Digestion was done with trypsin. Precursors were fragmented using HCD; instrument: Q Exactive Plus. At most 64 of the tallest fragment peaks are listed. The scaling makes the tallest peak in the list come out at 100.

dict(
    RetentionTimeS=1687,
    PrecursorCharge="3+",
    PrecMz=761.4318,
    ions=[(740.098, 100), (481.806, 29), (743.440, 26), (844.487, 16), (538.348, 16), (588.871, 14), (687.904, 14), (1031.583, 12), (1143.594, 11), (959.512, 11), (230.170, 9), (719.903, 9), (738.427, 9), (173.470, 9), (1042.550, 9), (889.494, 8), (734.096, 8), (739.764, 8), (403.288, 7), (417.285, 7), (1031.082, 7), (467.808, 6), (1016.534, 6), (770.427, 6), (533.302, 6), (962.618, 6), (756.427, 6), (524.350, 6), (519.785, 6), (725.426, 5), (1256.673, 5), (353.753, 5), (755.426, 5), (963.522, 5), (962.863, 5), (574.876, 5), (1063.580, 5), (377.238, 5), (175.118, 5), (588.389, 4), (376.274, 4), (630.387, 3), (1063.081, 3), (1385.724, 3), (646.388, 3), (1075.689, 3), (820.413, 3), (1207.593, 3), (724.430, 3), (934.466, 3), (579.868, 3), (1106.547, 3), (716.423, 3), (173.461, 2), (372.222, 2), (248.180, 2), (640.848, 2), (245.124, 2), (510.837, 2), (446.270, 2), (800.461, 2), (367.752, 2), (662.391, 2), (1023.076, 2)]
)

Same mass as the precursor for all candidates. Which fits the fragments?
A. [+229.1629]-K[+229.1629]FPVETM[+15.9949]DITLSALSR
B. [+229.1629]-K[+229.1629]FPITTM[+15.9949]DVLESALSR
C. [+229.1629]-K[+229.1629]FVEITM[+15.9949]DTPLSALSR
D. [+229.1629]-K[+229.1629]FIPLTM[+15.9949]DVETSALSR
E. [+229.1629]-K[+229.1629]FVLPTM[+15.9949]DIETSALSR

C, that is, [+229.1629]-K[+229.1629]FVEITM[+15.9949]DTPLSALSR. The counts of b and y ions that match are 5 for A, 4 for B, 19 for C, 4 for D and 6 for E.

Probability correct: 0.99
Labelled peaks: 175.118 = y1+, 230.170 = intact tag, 245.124 = y2-NH3+, 367.752 = b2++, 372.222 = y7++, 417.285 = b3++, 446.270 = y4+, 481.806 = b4++, 533.302 = y5+, 538.348 = b5++, 579.868 = b6-H2O++, 588.871 = b6++, 646.388 = y6+, 662.391 = b7++, 719.903 = b8++, 725.426 = y7-H2O+, 740.098 = p-CH4SO+++, 743.440 = y7+, 755.426 = p-H2O+++, 770.427 = b9++, 844.487 = y8+, 959.512 = y9+, 1042.550 = y10-CH4SO+, 1075.689 = b5+, 1106.547 = y10+, 1143.594 = y11-CH4SO+, 1207.593 = y11+, 1385.724 = y13-CH4SO+